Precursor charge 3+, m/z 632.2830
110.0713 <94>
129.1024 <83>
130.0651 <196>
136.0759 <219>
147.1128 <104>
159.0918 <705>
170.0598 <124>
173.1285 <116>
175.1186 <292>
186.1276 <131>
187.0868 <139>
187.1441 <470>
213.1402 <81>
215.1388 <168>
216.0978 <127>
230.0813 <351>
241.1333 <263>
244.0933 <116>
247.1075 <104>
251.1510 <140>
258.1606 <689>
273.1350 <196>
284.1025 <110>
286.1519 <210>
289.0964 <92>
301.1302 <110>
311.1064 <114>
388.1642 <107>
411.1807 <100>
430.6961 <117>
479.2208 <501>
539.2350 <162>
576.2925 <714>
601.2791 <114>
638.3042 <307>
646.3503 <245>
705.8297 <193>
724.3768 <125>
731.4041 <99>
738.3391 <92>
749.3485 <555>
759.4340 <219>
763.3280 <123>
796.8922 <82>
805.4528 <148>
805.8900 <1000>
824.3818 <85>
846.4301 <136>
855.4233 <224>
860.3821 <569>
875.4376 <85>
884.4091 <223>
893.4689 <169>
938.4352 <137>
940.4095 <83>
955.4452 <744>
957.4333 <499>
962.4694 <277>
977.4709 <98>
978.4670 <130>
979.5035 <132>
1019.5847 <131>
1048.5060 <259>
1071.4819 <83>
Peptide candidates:
1. IHC[Carbamidomethyl]NLWNPPNQC[Carbamidomethyl]WR - 90%
Precursor error: -12.8 ppm
Intensity explained: 27%
Cleavages seen: 8 of 13
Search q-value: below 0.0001
Protein match: Trappin-6 (O62652)
Residues: 60-73
Organism: Bos taurus
Order taken from the database: I1-H2, N4-L5, N10-W13
Peak assignments:
110.0713 <94> immonium H
129.1024 <83> ?
130.0651 <196> ?
136.0759 <219> ?
147.1128 <104> ?
159.0918 <705> immonium W
170.0598 <124> ?
173.1285 <116> ?
175.1186 <292> y1
186.1276 <131> ?
187.0868 <139> ?
187.1441 <470> ?
213.1402 <81> ?
215.1388 <168> ?
216.0978 <127> ?
230.0813 <351> ?
241.1333 <263> ?
244.0933 <116> ?
247.1075 <104> ?
251.1510 <140> b2
258.1606 <689> ?
273.1350 <196> ?
284.1025 <110> ?
286.1519 <210> ?
289.0964 <92> ?
301.1302 <110> ?
311.1064 <114> ?
388.1642 <107> int(C[Carbamidomethyl]NL)
411.1807 <100> b3
430.6961 <117> y6^2
479.2208 <501> y7^2
539.2350 <162> ?
576.2925 <714> ?
601.2791 <114> ?
638.3042 <307> b5
646.3503 <245> ?
705.8297 <193> ?
724.3768 <125> ?
731.4041 <99> ?
738.3391 <92> ?
749.3485 <555> ?
759.4340 <219> ?
763.3280 <123> y5
796.8922 <82> ?
805.4528 <148> ?
805.8900 <1000> ?
824.3818 <85> b6
846.4301 <136> ?
855.4233 <224> ?
860.3821 <569> y6
875.4376 <85> ?
884.4091 <223> ?
893.4689 <169> ?
938.4352 <137> b7
940.4095 <83> y7-17
955.4452 <744> ?
957.4333 <499> y7
962.4694 <277> ?
977.4709 <98> ?
978.4670 <130> ?
979.5035 <132> ?
1019.5847 <131> ?
1048.5060 <259> ?
1071.4819 <83> y8

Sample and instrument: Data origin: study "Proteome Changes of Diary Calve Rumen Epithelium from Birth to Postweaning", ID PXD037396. Species: Bos taurus. Sample details: strain: Holstein; material: rumen epithelium. The proteins had been digested by trypsin. Data were collected with HCD fragmentation on Q Exactive HF.